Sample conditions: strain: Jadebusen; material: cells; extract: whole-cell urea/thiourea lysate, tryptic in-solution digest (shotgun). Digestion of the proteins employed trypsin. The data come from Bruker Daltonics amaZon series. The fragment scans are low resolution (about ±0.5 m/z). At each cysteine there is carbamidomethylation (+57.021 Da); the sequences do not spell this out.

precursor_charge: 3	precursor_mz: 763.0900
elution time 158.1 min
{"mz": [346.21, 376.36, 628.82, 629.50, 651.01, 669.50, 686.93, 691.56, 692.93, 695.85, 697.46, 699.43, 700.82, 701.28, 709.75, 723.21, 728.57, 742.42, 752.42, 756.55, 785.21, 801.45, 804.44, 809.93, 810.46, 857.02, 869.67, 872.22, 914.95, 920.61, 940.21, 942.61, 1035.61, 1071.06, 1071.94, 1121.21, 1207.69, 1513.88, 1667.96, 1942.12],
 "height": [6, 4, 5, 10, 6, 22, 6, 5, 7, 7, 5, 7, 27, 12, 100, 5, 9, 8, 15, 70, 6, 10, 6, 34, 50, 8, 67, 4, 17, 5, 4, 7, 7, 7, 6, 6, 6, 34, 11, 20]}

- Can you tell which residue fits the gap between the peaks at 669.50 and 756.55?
  Measured gap 87.05 versus residue mass 87.03: a match to serine (S).

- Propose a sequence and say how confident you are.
  KQFPQVDPYDSLISPIIQAK [0.99]

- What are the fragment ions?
  346.21 is y3 | 376.36 is a3 | 629.50 is b5 | 669.50 is y6 | 700.82 is b12-H2O++ | 709.75 is b12++ | 723.21 is y13++ | 728.57 is b6 | 756.55 is y7 | 809.93 is b14++ | 869.67 is y8 | 914.95 is b16++ | 942.61 is y17++ | 1035.61 is b18++ | 1513.88 is b13-H2O | 1942.12 is b17

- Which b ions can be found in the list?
  b5, b6, b12, b14, b16, b17 and b18.

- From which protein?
  Quinone interacting membrane bound oxidoreductase, subunit B (qmoB, A0A975GFQ6), residues 191 to 210.

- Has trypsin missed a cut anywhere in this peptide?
  n = 1; after K1.

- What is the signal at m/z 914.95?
  The peak at m/z 914.95 is b16++: the first 16 residues (KQFPQVDPYDSLISPI), charge 2+.